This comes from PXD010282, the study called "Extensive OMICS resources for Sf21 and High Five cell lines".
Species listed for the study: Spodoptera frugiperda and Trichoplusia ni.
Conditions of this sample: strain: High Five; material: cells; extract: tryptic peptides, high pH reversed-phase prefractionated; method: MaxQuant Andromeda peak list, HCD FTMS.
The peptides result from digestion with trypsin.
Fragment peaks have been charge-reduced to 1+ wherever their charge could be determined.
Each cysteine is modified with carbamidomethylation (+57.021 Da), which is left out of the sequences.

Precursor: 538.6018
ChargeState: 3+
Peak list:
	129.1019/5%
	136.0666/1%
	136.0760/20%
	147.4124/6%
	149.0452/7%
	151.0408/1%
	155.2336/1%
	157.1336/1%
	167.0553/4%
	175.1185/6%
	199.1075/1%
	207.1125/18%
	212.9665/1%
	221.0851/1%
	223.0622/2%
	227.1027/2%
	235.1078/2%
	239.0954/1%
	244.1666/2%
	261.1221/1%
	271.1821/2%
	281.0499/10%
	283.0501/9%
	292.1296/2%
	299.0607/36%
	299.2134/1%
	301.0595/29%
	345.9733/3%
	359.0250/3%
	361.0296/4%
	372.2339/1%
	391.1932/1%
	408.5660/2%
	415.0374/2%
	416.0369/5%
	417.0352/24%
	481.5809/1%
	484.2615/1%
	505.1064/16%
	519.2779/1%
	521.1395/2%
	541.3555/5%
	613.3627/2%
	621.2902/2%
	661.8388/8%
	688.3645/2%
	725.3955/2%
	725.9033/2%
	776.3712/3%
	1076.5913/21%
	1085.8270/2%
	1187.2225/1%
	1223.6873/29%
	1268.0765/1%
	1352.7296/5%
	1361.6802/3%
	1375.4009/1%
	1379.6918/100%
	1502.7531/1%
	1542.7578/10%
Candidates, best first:
  AYGVADRFITESER: confident, 99%
Explained intensity: 39% | Bonds covered: 7 of 13 | Source protein: ABC-type glutathione-S-conjugate transporter (LOC113497341, A0A7E5VWF1) | Protein positions: 1153-1166 | Residues whose order the peaks leave open: A5-D6, R7-I9, T10-E13
Matched peaks: y12 at 1379.6918, Y immonium at 136.0760, a2 at 207.1125, y13 at 1542.7578, y11 2+ at 661.8388, y1 at 175.1185, y12-H2O at 1361.6802, b3 at 292.1296, b2 at 235.1078, y5 at 621.2902, b4 at 391.1932, y8 2+ at 519.2779